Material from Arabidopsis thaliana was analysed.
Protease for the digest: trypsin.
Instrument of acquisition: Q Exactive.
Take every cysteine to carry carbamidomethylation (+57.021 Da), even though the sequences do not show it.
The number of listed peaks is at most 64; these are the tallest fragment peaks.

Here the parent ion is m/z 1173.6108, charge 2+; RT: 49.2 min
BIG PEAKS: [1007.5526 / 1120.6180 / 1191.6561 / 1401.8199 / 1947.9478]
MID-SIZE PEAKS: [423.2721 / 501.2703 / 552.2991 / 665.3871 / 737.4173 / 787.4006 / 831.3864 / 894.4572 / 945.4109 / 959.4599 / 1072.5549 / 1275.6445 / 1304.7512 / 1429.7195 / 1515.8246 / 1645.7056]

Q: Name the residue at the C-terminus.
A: Lysine, K.

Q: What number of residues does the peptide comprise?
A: It contains 21 residues.

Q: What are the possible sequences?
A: VSLVDSDDNPIAILNDIEIYK (prob. 99%)

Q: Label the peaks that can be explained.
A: y4 552.2991; y5 665.3871; b8 831.3864; y7 894.4572; b9 945.4109; y8 1007.5526; y9 1120.6180; y10 1191.6561; y11 1304.7512; y12 1401.8199; y13 1515.8246; y17 1947.9478

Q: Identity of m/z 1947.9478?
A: The m/z 1947.9478 peak is y17, meaning the last 17 residues (DSDDNPIAILNDIEIYK), charge 1+.

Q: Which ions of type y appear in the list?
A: y4, y5, y7, y8, y9, y10, y11, y12, y13 and y17.

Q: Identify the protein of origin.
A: ATP-sulfurylase 3, chloroplastic (APS3, O23324), residues 154 to 174; number of other genes with the same peptide: 1.

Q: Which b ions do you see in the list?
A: b8 and b9.